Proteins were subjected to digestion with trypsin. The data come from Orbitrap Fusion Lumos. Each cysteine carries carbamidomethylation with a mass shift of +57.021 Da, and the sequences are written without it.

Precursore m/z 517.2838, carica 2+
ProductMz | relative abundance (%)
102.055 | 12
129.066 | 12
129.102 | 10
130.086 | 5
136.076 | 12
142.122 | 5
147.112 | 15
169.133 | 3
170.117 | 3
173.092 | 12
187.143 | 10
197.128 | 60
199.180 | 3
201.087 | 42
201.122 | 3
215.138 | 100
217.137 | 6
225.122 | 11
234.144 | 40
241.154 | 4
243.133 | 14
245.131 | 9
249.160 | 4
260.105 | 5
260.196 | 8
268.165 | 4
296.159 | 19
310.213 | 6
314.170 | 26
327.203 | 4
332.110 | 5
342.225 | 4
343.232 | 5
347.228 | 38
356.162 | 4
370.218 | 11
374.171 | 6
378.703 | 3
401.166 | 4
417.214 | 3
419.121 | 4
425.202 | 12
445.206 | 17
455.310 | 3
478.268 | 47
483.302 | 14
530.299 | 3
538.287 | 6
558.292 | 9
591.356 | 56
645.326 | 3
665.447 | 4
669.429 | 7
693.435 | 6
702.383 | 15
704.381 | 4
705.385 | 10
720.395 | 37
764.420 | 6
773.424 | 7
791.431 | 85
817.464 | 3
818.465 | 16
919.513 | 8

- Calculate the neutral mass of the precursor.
  1032.553 Da, calculated as (m/z − 1.00728) × 2.

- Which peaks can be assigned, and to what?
  147.112 y1 +K | 234.144 y2 +S | 347.228 y3 +L | 478.268 y4 +M | 591.356 y5 +I | 720.395 y6 +E | 791.431 y7 +A | 243.133 b2 +EI | 314.170 b3 +A | 129.102 y1-H2O | 130.086 y1-NH3 | 702.383 y6-H2O | 773.424 y7-H2O | 225.122 b2-H2O | 296.159 b3-H2O | 425.202 b4-H2O | 538.287 b5-H2O | 102.055 a1 | 215.138 a2 | 173.092 internal AE-CO | 201.087 internal AE | 201.122 internal LS | 217.137 internal IM-CO | 245.131 internal IM | 356.162 internal EIM-H2O | 374.171 internal EIM

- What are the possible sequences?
  EIAEIMLSK
Certainty: firm, 99%
Alternative assignments: none close